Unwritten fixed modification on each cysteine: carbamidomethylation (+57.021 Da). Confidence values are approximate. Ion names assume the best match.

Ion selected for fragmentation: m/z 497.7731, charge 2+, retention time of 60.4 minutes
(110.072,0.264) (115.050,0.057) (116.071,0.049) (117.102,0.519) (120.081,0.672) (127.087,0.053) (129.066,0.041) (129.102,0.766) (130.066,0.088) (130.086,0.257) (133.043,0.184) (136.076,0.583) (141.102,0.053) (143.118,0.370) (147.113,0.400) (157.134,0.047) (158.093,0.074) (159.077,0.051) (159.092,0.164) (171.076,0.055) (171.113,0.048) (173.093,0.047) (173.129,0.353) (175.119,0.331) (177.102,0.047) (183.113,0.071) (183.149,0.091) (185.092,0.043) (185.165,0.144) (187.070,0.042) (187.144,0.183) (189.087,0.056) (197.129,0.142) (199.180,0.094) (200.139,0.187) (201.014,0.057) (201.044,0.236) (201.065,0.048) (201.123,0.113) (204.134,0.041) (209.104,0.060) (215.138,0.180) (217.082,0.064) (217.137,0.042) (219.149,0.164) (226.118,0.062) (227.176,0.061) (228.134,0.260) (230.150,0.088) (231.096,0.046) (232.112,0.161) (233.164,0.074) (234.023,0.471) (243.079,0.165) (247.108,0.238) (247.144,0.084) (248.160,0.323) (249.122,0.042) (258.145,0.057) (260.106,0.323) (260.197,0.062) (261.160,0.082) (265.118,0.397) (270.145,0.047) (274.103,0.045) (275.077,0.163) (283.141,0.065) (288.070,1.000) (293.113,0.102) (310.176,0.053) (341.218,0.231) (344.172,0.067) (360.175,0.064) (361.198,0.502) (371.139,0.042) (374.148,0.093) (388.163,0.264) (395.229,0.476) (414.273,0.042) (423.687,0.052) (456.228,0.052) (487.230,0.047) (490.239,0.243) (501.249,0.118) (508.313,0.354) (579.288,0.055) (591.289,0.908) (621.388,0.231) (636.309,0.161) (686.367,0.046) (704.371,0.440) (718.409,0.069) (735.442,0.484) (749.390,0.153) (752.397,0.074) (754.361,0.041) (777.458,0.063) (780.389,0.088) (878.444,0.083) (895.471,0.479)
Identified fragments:
mz,ion
147.113,y1+ +K
248.160,y2+ +T
395.229,y3+ +F
508.313,y4+ +L
735.442,y6+ +NI
895.471,y7+ +C
260.106,b2+ +VC
374.148,b3+ +N
487.230,b4+ +I
129.102,y1-H2O+
130.086,y1-NH3+
230.150,y2-H2O+
718.409,y6-NH3+
878.444,y7-NH3+
232.112,a2+
341.218,internal NIL
388.163,internal CNI
501.249,internal CNIL
120.081,imm F
133.043,imm C(cam)
Potential peptides:
- VCNILFTK, high, 99%
Formula: C45H75N11O12S; Precursor mass error: -0.1 ppm; Share of listed intensity explained: 32%; Bond coverage: 7 of 7; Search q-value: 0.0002; Protein match: Uncharacterized protein (GEV33_008517, A0A8J6HH50); Residues: 553-560; Protein's organism: Tenebrio molitor; Order taken from the database: none

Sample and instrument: The sample under study is from Tenebrio molitor. Experimental condition: material: ovary; time: 1 days post-eclosion. Peptides were generated by digestion with trypsin. MS2 spectra: HCD, acquired on Q Exactive HF.